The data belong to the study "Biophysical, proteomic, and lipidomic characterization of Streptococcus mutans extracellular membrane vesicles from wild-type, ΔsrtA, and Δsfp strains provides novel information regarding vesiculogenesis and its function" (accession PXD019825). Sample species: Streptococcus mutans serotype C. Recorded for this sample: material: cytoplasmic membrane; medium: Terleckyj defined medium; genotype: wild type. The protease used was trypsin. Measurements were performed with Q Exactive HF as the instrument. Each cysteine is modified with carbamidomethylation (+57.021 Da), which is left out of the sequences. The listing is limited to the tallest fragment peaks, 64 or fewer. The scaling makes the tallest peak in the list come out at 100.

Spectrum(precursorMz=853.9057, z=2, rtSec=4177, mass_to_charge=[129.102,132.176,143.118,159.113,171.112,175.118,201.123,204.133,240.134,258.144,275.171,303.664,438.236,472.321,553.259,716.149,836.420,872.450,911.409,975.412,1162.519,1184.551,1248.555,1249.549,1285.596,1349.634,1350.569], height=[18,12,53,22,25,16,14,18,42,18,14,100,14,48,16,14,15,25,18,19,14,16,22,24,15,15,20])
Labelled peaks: 204.133 [y_2], 275.171 [y_3], 438.236 [y_4], 553.259 [y_5], 975.412 [y_8], 1248.555 [y_11], 171.112 [b_2], 258.144 [b_3], 129.102 [y_1-H2O], 1184.551 [y_11-CH4SO], 1285.596 [y_12-CH4SO], 240.134 [b_3-H2O], 143.118 [a_2], 1249.549 [y_11 isotope]
Best hit: GISVTSSVM(ox)QFDYAGK with an M+1 precursor
Match confidence: 0.75
Alternative assignments: GISVTSSVM(ox)Q(deam)FDYAGK (prob. 0.10); anything else (prob. 0.15)
Observed mass: 1705.797 Da (M+1 peak)